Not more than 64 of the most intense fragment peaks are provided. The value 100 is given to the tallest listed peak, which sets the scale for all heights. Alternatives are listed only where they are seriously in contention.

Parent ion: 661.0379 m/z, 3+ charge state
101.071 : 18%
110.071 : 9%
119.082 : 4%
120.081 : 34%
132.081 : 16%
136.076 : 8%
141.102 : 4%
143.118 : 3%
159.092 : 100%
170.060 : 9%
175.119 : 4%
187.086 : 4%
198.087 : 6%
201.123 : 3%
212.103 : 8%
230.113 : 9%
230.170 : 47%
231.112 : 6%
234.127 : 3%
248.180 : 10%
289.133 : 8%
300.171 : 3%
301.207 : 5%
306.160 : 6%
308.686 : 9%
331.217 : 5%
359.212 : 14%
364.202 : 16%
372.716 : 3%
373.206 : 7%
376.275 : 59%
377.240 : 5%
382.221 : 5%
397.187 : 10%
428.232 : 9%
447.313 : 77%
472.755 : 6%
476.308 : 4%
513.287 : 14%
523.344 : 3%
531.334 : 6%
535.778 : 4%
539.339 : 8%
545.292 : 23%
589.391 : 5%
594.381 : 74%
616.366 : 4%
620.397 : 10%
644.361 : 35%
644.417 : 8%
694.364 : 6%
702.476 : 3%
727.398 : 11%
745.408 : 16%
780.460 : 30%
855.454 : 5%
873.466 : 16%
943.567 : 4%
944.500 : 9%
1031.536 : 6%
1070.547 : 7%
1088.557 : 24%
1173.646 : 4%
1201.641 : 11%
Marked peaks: 376.28 -> y1; 447.31 -> y2; 594.38 -> y3; 780.46 -> y4; 359.21 -> b1; 545.29 -> b2; 644.36 -> b3; 745.41 -> b4; 873.47 -> b5; 944.50 -> b6; 1031.54 -> b7; 1088.56 -> b8; 1201.64 -> b9; 382.22 -> y4-NH3^2; 727.40 -> b4-H2O; 855.45 -> b5-H2O; 1070.55 -> b8-H2O; 331.22 -> a1; 616.37 -> a3; 1173.65 -> a9; 201.12 -> int. VT; 212.10 -> int. TQ-H2O; 230.11 -> int. TQ; 300.17 -> int. LW; 101.07 -> Q immonium; 120.08 -> F immonium; 159.09 -> W immonium; 230.17 -> intact tag
Proposed sequence: [TMT6plex]-EWVTQASGLWFAK[TMT6plex] (prob. 0.99)
Modifications: a TMT 6/10/11-plex tag on the N-terminus and a TMT 6/10/11-plex tag on K13 | Calculated monoisotopic mass: 1980.0875 Da | Taxon: Oreochromis niloticus | Precursor neutral mass: 1980.092 Da | Stretches of unproven order: none

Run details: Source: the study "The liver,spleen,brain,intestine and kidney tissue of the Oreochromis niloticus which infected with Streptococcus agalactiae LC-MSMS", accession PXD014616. In terms of species, the sample is from Oreochromis niloticus niloticus. Sample conditions: fraction: 10. For digestion, trypsin was used. For these measurements the instrument was Q Exactive and fragmentation was done by HCD.